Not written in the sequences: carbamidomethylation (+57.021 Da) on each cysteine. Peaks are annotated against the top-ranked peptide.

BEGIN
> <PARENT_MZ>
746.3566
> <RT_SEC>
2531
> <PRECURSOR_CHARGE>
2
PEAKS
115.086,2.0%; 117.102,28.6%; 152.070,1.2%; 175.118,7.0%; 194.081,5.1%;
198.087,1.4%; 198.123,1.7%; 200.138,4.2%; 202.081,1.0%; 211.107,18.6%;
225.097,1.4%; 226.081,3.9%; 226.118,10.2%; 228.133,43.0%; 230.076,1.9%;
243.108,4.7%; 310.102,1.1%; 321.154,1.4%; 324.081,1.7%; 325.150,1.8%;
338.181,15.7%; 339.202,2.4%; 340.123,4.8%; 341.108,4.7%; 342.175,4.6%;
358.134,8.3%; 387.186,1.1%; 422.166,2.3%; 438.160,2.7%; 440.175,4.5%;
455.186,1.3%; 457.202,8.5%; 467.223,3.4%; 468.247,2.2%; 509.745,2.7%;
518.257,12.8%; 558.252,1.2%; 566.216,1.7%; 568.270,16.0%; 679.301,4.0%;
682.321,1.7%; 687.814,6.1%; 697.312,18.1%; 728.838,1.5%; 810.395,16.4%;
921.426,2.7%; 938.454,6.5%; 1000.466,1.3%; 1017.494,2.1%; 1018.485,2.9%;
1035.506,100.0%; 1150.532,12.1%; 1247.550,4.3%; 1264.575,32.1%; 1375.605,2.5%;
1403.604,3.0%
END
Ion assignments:
- y8, 1035.51
- b2, 228.13
- y10, 1264.58
- b2-NH3, 211.11
- y5, 697.31
- y6, 810.40
- y4, 568.27
- y2, 338.18
- y8++, 518.26
- y9, 1150.53
- internal-PQ, 226.12
- b4, 457.20
- internal-QND, 358.13
- y1, 175.12
- y7, 938.45
- y11-H2O++, 687.81
- internal-QN, 243.11
- b3, 342.18
- b4-NH3, 440.18
- y10-NH3, 1247.55
- a2, 200.14
- y5-H2O, 679.30
- y3, 467.22
- y8-NH3, 1018.49
- y7-NH3, 921.43
- y8-NH3++, 509.75
- y11-NH3, 1375.61
- internal-PQL, 339.20
- internal-PQLE, 468.25
- y8-H2O, 1017.49
- internal-ND, 230.08
- b3-NH3, 325.15
- internal-PQ-CO, 198.12
- y2-NH3, 321.15
- internal-QNDP, 455.19
- internal-ND-CO, 202.08
Hits:
#1 VQNDPQLETEYR	99%
Cleavages seen: 10 of 11 | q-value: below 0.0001 | From protein: Periplakin (PPL, A0A671V0I1) | Residues: 1061-1072 | Taxon: Sparus aurata | Observed mass: 1490.699 Da

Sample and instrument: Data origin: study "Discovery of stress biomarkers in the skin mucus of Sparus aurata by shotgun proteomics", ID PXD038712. The sample derives from Sparus aurata. Recorded for this sample: material: skin mucus; treatment: hypoxia. Proteins were proteolysed with trypsin. Spectrometer: Q Exactive.